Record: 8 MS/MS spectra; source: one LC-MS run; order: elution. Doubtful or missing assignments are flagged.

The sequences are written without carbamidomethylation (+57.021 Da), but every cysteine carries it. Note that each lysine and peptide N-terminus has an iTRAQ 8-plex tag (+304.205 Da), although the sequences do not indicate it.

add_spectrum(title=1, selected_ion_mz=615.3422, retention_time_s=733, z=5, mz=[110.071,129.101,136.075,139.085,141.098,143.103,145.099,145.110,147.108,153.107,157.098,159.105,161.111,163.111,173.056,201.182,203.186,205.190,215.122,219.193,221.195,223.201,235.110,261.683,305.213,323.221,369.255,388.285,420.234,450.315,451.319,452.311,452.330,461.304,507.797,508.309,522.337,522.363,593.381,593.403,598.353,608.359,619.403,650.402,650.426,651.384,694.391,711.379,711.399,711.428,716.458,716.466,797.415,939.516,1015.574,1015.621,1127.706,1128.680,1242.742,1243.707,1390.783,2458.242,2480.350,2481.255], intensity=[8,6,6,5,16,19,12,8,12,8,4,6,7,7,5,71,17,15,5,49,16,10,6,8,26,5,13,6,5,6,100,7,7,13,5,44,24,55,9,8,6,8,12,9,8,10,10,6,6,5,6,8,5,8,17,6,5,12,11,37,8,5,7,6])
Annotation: [(451.319, "y1 +K"), (522.363, "y2 +A"), (261.683, "y2^2"), (593.403, "y3 +A"), (650.426, "y4 +G"), (369.255, "b1^2 +K"), (1015.621, "b3 +YD"), (508.309, "b3^2"), (1128.680, "b4 +L"), (1242.742, "b5 +N"), (2480.350, "b13"), (136.075, "immonium Y")]
Suggested sequence: KYDLNFKEENNN[Deamidated]GAAK 50% / KYDLNFKEEN[Deamidated]NNGAAK 15% / KYDLNFKEENN[Deamidated]NGAAK 10% / KYDLN[Deamidated]FKEENNNGAAK 10%
Same sequence; the site is what is uncertain.

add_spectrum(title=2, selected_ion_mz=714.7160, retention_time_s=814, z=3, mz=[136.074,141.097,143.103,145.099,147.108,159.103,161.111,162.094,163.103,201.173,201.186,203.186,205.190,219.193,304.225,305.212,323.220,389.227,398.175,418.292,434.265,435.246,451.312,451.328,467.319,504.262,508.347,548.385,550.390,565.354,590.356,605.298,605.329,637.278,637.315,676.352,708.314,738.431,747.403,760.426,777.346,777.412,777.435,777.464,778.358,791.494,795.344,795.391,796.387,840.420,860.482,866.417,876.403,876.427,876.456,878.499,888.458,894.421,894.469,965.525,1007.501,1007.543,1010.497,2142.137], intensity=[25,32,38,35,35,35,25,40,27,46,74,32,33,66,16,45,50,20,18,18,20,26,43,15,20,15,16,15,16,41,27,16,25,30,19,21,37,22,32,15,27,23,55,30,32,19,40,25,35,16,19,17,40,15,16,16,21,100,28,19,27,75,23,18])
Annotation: [(451.312, "y1 +K"), (565.354, "y2 +N"), (777.435, "y4 +PN[Deamidated]"), (389.227, "y4^2"), (878.499, "y5 +T"), (965.525, "y6 +S"), (637.278, "b3 +GCD"), (708.314, "b4 +A"), (795.344, "b5 +S"), (894.421, "b6 +V"), (1007.501, "b7 +L"), (760.426, "y4-NH3"), (860.482, "y5-H2O"), (504.262, "b2-H2O"), (777.346, "b5-H2O"), (876.427, "b6-H2O"), (305.212, "cleaved tag")]
Suggested sequence: GCDASVLVASTPN[Deamidated]NK 95%
Monoisotopic mass: 2141.1248 Da

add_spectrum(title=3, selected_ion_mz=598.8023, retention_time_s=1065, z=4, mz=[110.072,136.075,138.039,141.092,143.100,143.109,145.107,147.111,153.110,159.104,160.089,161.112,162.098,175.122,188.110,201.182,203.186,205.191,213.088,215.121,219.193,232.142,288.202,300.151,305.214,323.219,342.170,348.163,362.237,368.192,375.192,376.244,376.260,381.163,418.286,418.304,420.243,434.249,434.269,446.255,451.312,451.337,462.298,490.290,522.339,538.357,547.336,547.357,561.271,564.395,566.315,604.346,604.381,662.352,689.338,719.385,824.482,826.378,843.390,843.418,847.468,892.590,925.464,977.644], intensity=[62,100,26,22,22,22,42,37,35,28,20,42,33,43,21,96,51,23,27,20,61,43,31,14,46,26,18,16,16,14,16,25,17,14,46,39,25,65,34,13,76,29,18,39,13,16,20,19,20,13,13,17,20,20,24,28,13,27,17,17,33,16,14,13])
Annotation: [(175.122, "y1 +R"), (232.142, "y2 +G"), (561.271, "y5 +DVD"), (826.378, "y7 +HQ"), (925.464, "y8 +V"), (434.249, "b1 +E"), (547.336, "b2 +I"), (719.385, "b4 +N[Deamidated]G"), (843.418, "b14-NH3^2"), (110.072, "immonium H"), (305.214, "cleaved tag")]
Suggested sequence: EIN[Deamidated]GAGINSSFAVHQDVDGR with an M+1 precursor 35% / EIN[Deamidated]GAGIN[Deamidated]SSFAVHQDVDGR 10%
A deamidated peptide is hard to tell from a heavier isotope of the unmodified one.

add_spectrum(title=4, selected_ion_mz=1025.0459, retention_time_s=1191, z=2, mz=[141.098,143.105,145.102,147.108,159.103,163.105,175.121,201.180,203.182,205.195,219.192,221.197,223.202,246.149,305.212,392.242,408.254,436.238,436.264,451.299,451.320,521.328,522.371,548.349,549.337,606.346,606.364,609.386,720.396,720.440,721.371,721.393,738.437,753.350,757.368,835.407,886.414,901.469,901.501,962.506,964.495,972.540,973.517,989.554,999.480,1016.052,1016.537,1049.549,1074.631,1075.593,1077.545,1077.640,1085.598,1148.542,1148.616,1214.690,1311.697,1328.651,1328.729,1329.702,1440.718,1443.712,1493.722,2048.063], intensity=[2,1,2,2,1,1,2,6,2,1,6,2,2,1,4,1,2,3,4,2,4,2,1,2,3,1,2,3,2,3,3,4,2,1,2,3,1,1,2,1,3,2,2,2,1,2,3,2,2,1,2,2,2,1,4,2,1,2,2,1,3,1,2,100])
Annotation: [(451.320, "y1 +K"), (609.386, "y3 +SA"), (738.437, "y4 +E"), (901.501, "y5 +Y"), (972.540, "y6 +A"), (1085.598, "y7 +I"), (1328.729, "y9 +NE"), (1443.712, "y10 +N[Deamidated]"), (436.264, "b1 +M"), (549.337, "b2 +L"), (606.364, "b3 +G"), (721.393, "b4 +N[Deamidated]"), (964.495, "b6 +NE"), (1077.545, "b7 +I"), (1148.616, "b8 +A"), (1440.718, "b10 +YE"), (1311.697, "y9-NH3"), (408.254, "a1"), (1016.052, "precursor-H2O^2"), (1016.537, "precursor-NH3^2"), (305.212, "cleaved tag")]
Suggested sequence: MLGN[Deamidated]NEIAYESAK 75% / MLGNN[Deamidated]EIAYESAK 25%
Same sequence; the site is what is uncertain.

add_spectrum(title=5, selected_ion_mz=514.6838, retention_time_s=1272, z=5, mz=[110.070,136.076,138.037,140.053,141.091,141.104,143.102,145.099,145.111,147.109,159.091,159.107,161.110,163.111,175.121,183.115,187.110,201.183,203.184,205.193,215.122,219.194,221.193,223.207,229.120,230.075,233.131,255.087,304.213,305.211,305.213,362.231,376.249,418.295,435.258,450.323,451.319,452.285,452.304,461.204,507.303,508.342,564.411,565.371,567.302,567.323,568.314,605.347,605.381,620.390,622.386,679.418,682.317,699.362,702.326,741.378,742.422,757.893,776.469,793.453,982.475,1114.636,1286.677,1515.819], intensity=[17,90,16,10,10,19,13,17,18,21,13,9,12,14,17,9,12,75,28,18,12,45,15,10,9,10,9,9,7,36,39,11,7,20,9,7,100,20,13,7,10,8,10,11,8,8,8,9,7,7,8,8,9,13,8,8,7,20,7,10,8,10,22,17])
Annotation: [(451.319, "y1 +K"), (564.411, "y2 +L"), (679.418, "y3 +N[Deamidated]"), (452.285, "b1 +F"), (567.302, "b2 +D"), (1114.636, "b4 +DK"), (1286.677, "b6 +GD"), (757.893, "b8^2 +LD"), (136.076, "immonium Y"), (305.211, "cleaved tag")]
Suggested sequence: FDDKGDLDVYNN[Deamidated]LK 70% / FDDKGDLDVYN[Deamidated]NLK 20% / FDDKGDLDVYNNLK with an M+1 precursor 5%

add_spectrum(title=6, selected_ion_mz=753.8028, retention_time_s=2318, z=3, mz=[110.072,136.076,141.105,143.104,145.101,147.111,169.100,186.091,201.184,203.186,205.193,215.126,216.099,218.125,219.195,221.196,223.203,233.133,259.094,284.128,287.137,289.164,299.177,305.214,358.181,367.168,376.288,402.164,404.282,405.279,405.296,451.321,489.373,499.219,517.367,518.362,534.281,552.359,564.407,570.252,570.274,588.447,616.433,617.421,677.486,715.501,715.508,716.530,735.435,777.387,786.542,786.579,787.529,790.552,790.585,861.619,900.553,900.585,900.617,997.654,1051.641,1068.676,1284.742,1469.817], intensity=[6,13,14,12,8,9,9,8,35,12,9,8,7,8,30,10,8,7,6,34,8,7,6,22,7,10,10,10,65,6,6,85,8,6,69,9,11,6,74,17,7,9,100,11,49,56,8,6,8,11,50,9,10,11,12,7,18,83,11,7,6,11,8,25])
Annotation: [(451.321, "y1 +K"), (564.407, "y2 +L"), (677.486, "y3 +I"), (790.585, "y4 +L"), (861.619, "y5 +A"), (404.282, "b1 +V"), (517.367, "b2 +L"), (616.433, "b3 +V"), (715.501, "b4 +V"), (786.542, "b5 +A"), (900.585, "b6 +N"), (997.654, "b7 +P"), (1068.676, "b8 +A"), (1284.742, "b10 +N[Deamidated]T"), (1469.817, "b12 +NA"), (1051.641, "b8-NH3"), (376.288, "a1"), (489.373, "a2"), (588.447, "a3"), (216.099, "TN internal"), (287.137, "TNA internal"), (402.164, "AN[Deamidated]TN internal"), (499.219, "PAN[Deamidated]TN internal"), (570.252, "PAN[Deamidated]TNA internal"), (305.214, "cleaved tag")]
Suggested sequence: VLVVANPAN[Deamidated]TNALILK 65% / VLVVANPANTN[Deamidated]ALILK 30%
Same sequence; the site is what is uncertain.

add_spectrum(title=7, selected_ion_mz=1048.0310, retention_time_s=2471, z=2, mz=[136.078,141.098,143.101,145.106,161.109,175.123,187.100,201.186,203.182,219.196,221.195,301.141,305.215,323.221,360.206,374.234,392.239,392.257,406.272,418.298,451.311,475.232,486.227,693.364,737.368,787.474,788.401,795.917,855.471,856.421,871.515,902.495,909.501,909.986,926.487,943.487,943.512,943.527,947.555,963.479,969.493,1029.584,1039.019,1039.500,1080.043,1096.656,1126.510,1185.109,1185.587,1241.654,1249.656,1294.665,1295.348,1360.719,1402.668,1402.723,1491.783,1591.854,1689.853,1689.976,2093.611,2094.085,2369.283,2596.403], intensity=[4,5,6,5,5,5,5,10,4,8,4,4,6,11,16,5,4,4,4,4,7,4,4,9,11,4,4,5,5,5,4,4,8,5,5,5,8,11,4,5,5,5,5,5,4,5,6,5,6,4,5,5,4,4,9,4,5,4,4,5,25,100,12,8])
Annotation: [(360.206, "y3 +GQR"), (475.232, "y4 +N[Deamidated]"), (963.479, "y8"), (1126.510, "y9 +Y"), (1402.668, "y11 +YL"), (392.239, "b1 +S"), (693.364, "b4 +VSD"), (856.421, "b5 +Y"), (969.493, "b6 +L"), (1039.019, "precursor-H2O^2"), (1039.500, "precursor-NH3^2"), (136.078, "immonium Y")]
Suggested sequence: SVSDYLYNNFLN[Deamidated]GQR 20% / SVSDYLYN[Deamidated]NFLNGQR 5% / SVSDYLYNN[Deamidated]FLNGQR 5%
Same sequence; the site is what is uncertain.

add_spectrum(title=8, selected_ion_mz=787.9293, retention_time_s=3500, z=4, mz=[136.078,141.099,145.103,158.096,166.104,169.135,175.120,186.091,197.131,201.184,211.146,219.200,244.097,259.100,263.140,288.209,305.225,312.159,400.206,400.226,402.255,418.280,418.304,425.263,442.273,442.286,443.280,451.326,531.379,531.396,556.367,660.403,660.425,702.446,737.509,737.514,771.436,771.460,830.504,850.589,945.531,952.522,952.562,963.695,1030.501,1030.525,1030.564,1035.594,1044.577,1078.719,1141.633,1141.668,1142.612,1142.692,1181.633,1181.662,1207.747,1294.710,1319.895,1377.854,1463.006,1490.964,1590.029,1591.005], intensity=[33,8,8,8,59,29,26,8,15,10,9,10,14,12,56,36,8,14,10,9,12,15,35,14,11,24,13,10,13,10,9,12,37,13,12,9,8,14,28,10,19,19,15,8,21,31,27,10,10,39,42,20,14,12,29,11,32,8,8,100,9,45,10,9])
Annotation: [(175.120, "y1 +R"), (288.209, "y2 +I"), (1030.525, "y9"), (418.304, "b1 +L"), (531.379, "b2 +L"), (660.425, "b3 +E"), (952.522, "b5 +EY"), (1181.633, "b7 +TQ"), (1294.710, "b8 +I"), (771.460, "b4-H2O"), (136.078, "immonium Y")]
Suggested sequence: LLEEYTQILVVNADNVGSNQLQN[Deamidated]IR 45% / LLEEYTQILVVNADNVGSN[Deamidated]QLQNIR 35%
Same sequence; the site is what is uncertain.

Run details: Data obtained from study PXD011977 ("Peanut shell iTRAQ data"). Species sampled: Arachis hypogaea. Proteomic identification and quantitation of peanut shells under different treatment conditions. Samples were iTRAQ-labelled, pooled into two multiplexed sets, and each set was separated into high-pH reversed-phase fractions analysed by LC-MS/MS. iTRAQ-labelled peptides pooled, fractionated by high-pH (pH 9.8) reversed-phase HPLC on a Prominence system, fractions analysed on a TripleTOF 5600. Experimental condition: run type: fraction series; material: shell; extract: high-pH reversed-phase peptide fraction; itraq channels: mixed treatment conditions. The enzyme used for digestion was trypsin. The instrument used was TripleTOF 5600.